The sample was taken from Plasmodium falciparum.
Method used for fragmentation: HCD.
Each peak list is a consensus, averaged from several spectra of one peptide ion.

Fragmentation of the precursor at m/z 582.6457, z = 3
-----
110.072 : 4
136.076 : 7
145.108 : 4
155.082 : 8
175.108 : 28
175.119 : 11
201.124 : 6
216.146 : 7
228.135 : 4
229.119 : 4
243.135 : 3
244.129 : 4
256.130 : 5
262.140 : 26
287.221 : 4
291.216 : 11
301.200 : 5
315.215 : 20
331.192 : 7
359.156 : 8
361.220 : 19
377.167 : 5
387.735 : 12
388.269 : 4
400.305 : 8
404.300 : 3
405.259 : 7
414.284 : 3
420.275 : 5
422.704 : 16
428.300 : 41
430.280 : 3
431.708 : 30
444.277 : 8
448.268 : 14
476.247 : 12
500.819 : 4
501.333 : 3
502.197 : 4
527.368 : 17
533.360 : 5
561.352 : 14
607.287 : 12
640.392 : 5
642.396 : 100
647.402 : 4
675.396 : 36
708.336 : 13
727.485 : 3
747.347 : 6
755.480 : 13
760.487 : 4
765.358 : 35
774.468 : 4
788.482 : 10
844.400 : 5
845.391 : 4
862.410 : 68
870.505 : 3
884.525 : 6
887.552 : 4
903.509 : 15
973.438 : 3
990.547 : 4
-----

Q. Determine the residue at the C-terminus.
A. Arginine, written R.

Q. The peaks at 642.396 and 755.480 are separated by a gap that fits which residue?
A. For a gap of 113.084, the match is leucine or isoleucine (L/I), with residue mass 113.084.

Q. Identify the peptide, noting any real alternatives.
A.
  [+144.1021]-AVLVDLEPGTMDSVR | 0.99

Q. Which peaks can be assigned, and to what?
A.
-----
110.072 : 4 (none)
136.076 : 7 (none)
145.108 : 4 (intact tag)
155.082 : 8 (PG internal)
175.108 : 28 (none)
175.119 : 11 (y1)
201.124 : 6 (DL-CO internal)
216.146 : 7 (b1)
228.135 : 4 (none)
229.119 : 4 (DL internal)
243.135 : 3 (LE internal)
244.129 : 4 (none)
256.130 : 5 (PGT internal)
262.140 : 26 (none)
287.221 : 4 (a2)
291.216 : 11 (none)
301.200 : 5 (none)
315.215 : 20 (b2)
331.192 : 7 (none)
359.156 : 8 (none)
361.220 : 19 (y3)
377.167 : 5 (none)
387.735 : 12 (none)
388.269 : 4 (none)
400.305 : 8 (a3)
404.300 : 3 (none)
405.259 : 7 (none)
414.284 : 3 (none)
420.275 : 5 (none)
422.704 : 16 (y8-H2O 2+)
428.300 : 41 (b3)
430.280 : 3 (none)
431.708 : 30 (y8 2+)
444.277 : 8 (none)
448.268 : 14 (none)
476.247 : 12 (y4)
500.819 : 4 (none)
501.333 : 3 (none)
502.197 : 4 (PGTMD internal)
527.368 : 17 (b4)
533.360 : 5 (none)
561.352 : 14 (none)
607.287 : 12 (y5)
640.392 : 5 (none)
642.396 : 100 (b5)
647.402 : 4 (none)
675.396 : 36 (none)
708.336 : 13 (y6)
727.485 : 3 (a6)
747.347 : 6 (y7-H2O)
755.480 : 13 (b6)
760.487 : 4 (none)
765.358 : 35 (y7)
774.468 : 4 (none)
788.482 : 10 (none)
844.400 : 5 (y8-H2O)
845.391 : 4 (y8-NH3)
862.410 : 68 (y8)
870.505 : 3 (none)
884.525 : 6 (b7)
887.552 : 4 (none)
903.509 : 15 (none)
973.438 : 3 (y9-H2O)
990.547 : 4 (none)
-----

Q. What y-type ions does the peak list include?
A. y1, y3, y4, y5, y6, y7 and y8.